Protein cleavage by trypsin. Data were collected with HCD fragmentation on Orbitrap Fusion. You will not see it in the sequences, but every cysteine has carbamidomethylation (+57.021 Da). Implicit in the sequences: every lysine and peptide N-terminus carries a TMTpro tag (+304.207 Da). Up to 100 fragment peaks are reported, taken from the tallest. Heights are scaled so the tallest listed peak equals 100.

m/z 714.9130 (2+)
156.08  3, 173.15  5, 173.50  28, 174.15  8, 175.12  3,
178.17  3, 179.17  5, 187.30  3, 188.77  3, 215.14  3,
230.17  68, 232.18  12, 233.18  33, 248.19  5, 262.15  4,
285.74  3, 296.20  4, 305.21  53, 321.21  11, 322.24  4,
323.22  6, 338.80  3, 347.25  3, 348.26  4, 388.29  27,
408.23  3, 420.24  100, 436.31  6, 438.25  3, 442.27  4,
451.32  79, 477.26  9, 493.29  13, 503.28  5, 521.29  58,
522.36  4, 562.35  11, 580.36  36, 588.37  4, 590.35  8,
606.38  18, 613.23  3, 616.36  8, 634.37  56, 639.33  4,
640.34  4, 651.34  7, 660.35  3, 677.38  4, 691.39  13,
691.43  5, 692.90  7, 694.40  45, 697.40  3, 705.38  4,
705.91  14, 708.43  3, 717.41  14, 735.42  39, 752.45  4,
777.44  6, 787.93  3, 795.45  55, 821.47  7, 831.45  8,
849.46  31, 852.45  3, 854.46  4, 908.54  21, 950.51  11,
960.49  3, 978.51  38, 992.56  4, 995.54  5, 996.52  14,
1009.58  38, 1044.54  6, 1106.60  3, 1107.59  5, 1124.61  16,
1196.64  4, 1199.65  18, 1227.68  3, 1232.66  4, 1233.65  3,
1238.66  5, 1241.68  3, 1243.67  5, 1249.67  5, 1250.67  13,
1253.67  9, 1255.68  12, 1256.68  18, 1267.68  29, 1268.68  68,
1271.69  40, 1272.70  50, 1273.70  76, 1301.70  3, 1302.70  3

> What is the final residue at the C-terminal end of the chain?
Lysine [K].

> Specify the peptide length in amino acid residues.
7 residues in total.

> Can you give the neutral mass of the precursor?
1427.811 Da, calculated as (m/z − 1.00728) × 2.

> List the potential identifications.
DTLTNEK
Conf.: confident

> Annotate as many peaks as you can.
y1: 451.32
y2: 580.36
y3: 694.40
y4: 795.45
y5: 908.54
y6: 1009.58
b1: 420.24
b2: 521.29
b3: 634.37
b4: 735.42
b5: 849.46
b6: 978.51
y2-H2O: 562.35
y3-NH3: 677.38
y4-H2O: 777.44
y6-NH3: 992.56
b2-H2O: 503.28
b3-H2O: 616.36
b4-H2O: 717.41
b5-H2O: 831.45
b6-H2O: 960.49
a2: 493.29
a3: 606.38
a5: 821.47
a6: 950.51
prec-H2O²⁺: 705.91
int. TL: 215.14
whole tag: 305.21

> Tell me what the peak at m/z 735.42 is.
m/z 735.42 is assigned as b4, that is, the first 4 residues (DTLT), charge 1+.

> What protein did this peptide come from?
Calcyclin-binding protein (Cacybp, Q6AYK6), residues 29 to 35.